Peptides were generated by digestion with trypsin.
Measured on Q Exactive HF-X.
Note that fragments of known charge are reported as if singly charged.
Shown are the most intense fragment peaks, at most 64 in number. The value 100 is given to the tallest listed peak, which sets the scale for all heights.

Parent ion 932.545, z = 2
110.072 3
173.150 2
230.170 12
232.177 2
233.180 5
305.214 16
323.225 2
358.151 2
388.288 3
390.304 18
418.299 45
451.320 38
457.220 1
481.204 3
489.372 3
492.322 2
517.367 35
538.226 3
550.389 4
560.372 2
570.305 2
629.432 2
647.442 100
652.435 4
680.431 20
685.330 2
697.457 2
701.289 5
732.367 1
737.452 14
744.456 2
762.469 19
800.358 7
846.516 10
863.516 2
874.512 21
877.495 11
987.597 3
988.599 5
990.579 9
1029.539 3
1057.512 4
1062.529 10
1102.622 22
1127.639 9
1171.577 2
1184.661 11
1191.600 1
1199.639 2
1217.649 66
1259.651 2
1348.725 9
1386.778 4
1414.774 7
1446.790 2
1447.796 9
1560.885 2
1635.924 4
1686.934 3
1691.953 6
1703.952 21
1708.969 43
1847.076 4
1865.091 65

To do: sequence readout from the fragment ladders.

The precursor m/z of 932.545 at charge 2+ translates to a neutral mass of 1863.075 Da.

y-ion series, C-terminus onward, starting at 19.018 (water plus a proton):
y1 451.320: +432.302 = K(+304.21)
y2 550.389: +99.069 = V
y3 647.442: +97.053 = P
y4 762.469: +115.027 = D
y5 877.495: +115.026 = D
y6 990.579: +113.084 = L/I
y7 1127.639: +137.060 = H
y8 1184.661: +57.022 = G
y10 1446.790: +262.129 = a gap consistent with V + Y
From: last y ion; to: whole peptide (MH+); difference: 417.29 = L/I with the terminal +304.21

b ladder, starting at 1.007 for a proton, read from the N-terminus:
b1 418.299: +417.292 = L/I with the terminal +304.21
b2 517.367: +99.068 = V
b3 680.431: +163.064 = Y
b4 737.452: +57.021 = G
b5 874.512: +137.060 = H
b6 987.597: +113.085 = L/I
b7 1102.622: +115.025 = D
b8 1217.649: +115.027 = D
MH+ minus water minus the last b ion: 628.42 = residues not identified by this step

The peptide (+304.21)-IVYGHLDDPVK(+304.21) is the match, with a theoretical mass of 1863.075 Da. The mass differences alone cannot distinguish L from I.

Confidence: 99%
Assignments: 110.072 (imm(H)); 305.214 (tag ion); 358.151 (internal-YGH); 390.304 (a1+); 418.299 (b1+); 451.320 (y1+); 457.220 (internal-VYGH); 481.204 (internal-HLDD); 489.372 (a2+); 517.367 (b2+); 550.389 (y2+); 629.432 (y3-H2O+); 647.442 (y3+); 652.435 (a3+); 680.431 (b3+); 737.452 (b4+); 744.456 (y4-H2O+); 762.469 (y4+); 846.516 (a5+); 874.512 (b5+); 877.495 (y5+); 987.597 (b6+); 990.579 (y6+); 1102.622 (b7+); 1127.639 (y7+); 1184.661 (y8+); 1199.639 (b8-H2O+); 1217.649 (b8+); 1446.790 (y10+)